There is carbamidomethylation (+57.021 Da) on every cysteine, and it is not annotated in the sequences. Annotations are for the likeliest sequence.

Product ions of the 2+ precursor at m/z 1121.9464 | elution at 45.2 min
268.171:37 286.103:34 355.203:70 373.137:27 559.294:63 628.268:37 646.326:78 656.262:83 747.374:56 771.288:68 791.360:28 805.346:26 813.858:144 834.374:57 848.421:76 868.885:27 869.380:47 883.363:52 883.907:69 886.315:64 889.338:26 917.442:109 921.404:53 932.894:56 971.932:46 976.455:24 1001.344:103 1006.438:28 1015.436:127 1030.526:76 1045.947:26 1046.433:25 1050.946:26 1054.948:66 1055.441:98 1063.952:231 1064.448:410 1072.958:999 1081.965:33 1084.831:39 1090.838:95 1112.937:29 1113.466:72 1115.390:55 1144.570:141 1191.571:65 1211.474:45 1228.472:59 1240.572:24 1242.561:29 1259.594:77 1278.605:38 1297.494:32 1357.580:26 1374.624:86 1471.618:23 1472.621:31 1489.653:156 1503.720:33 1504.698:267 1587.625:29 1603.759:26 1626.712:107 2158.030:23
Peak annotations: y2 (268.171) | y3 (355.203) | y5 (559.294) | y6 (646.326) | y7 (747.374) | y8 (848.421) | y11 (1242.561) | y12 (1357.580) | y14 (1587.625) | b6 (656.262) | b7 (771.288) | b8 (886.315) | b9 (1001.344) | b10 (1115.390) | b11 (1228.472) | y9-98 (917.442) | y10-98 (1030.526) | y11-98 (1144.570) | y12-98 (1259.594) | y13-98 (1374.624) | y14-98 (1489.653) | y15-98 (1626.712) | y15-98^2+ (813.858) | y17-98^2+ (921.404) | y18-98^2+ (971.932) | y19-18^2+ (1055.441) | b3-18 (286.103) | b4-18 (373.137) | b12-98 (1297.494) | a6 (628.268) | precursor-98^2+ (1072.958) | precursor-18^2+ (1112.937)
Proposed peptide: DSTSQHDDDNIS(ph)TTSGFSSR(+6) - 0.98
Molecular formula: C78[13C]6H130N27O43P; Calculated mass: 2241.8755 Da; Mass error: +1.2 ppm; Share of listed intensity explained: 59%; Protein match: Nuclear pore complex protein Nup153 (NUP153, P49790); Residues: 171-190; Species: Homo sapiens; Neutral mass: 2241.878 Da; Residues the ladder does not order: D1-H6, G16-F17, S19-R20

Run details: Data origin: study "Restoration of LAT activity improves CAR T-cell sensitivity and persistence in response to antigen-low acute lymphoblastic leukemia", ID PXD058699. Taxon: Homo sapiens. Conditions of this sample: strain: Jurkat (CD22BBz CAR clone) co-incubated with NALM6; material: cells; time: 15 min co-incubation; extract: phosphopeptides (TiO2 and Fe-NTA enrichment); fraction: high pH fraction 5. The sample was digested using trypsin. Instrument: Q Exactive HF-X, HCD.